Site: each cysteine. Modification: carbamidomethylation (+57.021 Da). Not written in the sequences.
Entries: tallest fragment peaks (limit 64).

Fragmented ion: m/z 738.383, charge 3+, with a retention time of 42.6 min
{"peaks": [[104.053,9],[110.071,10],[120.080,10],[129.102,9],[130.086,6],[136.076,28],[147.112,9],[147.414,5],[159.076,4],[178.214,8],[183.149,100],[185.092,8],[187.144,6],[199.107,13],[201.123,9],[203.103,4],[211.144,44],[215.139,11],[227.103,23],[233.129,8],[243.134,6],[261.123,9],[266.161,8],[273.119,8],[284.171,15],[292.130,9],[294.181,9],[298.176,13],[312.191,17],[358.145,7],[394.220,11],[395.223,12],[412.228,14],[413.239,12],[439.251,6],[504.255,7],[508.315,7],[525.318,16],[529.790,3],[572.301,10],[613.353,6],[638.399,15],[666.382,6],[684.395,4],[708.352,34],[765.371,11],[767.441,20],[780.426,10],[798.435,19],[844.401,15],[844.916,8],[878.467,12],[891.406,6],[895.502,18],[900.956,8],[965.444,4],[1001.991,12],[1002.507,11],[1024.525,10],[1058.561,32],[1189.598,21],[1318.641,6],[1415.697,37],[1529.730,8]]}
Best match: PITTLSANPEMYQELLQHK - 0.99
Formula: C98H157N25O31S | Theoretical neutral mass: 2212.1198 Da | Matched intensity: 91% | Backbone bonds with an ion: 17 of 18 | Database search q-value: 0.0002 | Observed mass: 2212.127 Da
Peak identities:
147.112: y1 +K
284.171: y2 +H
412.228: y3 +Q
525.318: y4 +L
638.399: y5 +L
767.441: y6 +E
1058.561: y8 +YQ
529.790: y8 2+
1189.598: y9 +M
1415.697: y11 +PE
708.352: y11 2+
1529.730: y12 +N
765.371: y12 2+
844.401: y14 2+ +SA
900.956: y15 2+ +L
1001.991: y17 2+ +TT
211.144: b2 +PI
312.191: b3 +T
413.239: b4 +T
613.353: b6 +LS
684.395: b7 +A
798.435: b8 +N
895.502: b9 +P
1024.525: b10 +E
1318.641: b12 +MY
129.102: y1-H2O
130.086: y1-NH3
266.161: y2-H2O
394.220: y3-H2O
439.251: y7-H2O 2+
294.181: b3-H2O
395.223: b4-H2O
508.315: b5-H2O
666.382: b7-H2O
780.426: b8-H2O
878.467: b9-NH3
183.149: a2
159.076: SA internal
185.092: TT-H2O internal
187.144: IT-CO internal
199.107: PE-CO internal
201.123: LS internal
203.103: TT internal
215.139: IT internal
227.103: PE internal
243.134: EL internal
273.119: SAN internal
292.130: YQ internal
358.145: PEM internal
104.053: immonium M
110.071: immonium H
136.076: immonium Y
844.916: y14 2+ iso1
1002.507: y17 2+ iso1

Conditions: The sample: run type: standard; material: synthetic tryptic peptide pool. The peptide ions were fragmented by HCD; the mass spectrometer was Orbitrap Fusion ETD. Origin: chemical peptide synthesis.